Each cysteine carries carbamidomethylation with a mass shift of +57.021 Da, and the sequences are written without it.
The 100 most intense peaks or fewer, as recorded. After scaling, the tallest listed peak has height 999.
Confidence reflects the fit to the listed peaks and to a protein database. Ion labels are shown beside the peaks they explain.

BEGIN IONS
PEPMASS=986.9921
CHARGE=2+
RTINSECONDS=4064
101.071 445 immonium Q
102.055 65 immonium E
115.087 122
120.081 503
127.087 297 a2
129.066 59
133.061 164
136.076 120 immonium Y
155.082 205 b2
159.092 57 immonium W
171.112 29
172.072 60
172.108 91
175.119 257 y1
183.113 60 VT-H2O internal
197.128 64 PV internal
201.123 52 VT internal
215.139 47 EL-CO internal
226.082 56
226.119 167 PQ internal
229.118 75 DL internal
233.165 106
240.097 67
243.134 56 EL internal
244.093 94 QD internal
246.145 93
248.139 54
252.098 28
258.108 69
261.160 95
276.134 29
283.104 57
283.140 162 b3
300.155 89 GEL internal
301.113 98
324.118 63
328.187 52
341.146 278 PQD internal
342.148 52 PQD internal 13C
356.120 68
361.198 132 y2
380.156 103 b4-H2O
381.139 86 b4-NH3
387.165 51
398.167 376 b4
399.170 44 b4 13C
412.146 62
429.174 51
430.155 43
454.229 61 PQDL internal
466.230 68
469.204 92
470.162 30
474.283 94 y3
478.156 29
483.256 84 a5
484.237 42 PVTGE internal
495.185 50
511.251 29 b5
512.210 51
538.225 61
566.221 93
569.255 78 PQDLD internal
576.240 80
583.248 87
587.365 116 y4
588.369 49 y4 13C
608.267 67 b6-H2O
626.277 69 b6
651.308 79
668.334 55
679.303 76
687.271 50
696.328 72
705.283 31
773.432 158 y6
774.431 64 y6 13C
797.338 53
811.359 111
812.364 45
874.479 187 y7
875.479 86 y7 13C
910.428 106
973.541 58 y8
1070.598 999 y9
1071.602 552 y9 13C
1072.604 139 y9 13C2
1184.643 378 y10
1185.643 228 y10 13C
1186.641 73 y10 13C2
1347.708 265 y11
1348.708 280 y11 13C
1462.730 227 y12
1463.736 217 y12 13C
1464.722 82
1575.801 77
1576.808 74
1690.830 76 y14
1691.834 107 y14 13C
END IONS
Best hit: GPQDLDYNPVTGELLWR [0.99]
Mods: none
Error: +0.3 ppm
Backbone bonds with an ion: 14 of 16
Order not fixed by the main ion series: G1-P2, G12-E13

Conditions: Source species: Synechococcus elongatus PCC 7942 = FACHB-805. Conditions of this sample: strain: PCC 7942; material: isolated thylakoid membranes; genotype: wild type; medium: BG11; treatment: growth light (40 µmol photons m-2 s-1); time: 14 days. Protein digestion was performed with trypsin. For these measurements the instrument was Q Exactive.